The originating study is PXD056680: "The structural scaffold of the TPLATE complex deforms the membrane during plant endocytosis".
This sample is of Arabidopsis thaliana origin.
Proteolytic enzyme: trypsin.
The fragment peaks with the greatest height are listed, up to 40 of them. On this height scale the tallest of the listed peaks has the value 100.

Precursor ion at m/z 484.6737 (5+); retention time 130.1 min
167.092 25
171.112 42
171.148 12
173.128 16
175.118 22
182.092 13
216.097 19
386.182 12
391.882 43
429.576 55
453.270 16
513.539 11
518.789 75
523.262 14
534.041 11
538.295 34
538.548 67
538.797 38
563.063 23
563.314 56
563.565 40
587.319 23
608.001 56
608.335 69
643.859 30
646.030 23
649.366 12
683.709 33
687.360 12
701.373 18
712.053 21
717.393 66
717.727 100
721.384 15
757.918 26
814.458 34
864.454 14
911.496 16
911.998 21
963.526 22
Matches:
- AVVTNLH[Carbamidomethyl]LLDLHMQVSLFRR (confidence 0.85)
Elemental formula: C108H179N33O28S; Precursor error: +0.1 ppm; Intensity explained: 59%; Backbone bonds with an ion: 10 of 19; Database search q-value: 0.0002; Measured neutral mass: 2418.332 Da
Fragment annotation:
717.727 → y17^3+ iso1
518.789 → y8^2+
608.335 → y14^3+ iso1
717.393 → y17^3+
608.001 → y14^3+
429.576 → y10^3+
391.882 → y9^3+
171.112 → b2
814.458 → y13^2+
683.709 → y16^3+
643.859 → y10^2+
587.319 → y9^2+
175.118 → y1
911.998 → y14^2+ iso1
216.097 → internal TN
701.373 → y11^2+
911.496 → y14^2+
523.262 → internal TNLH[Carbamidomethyl]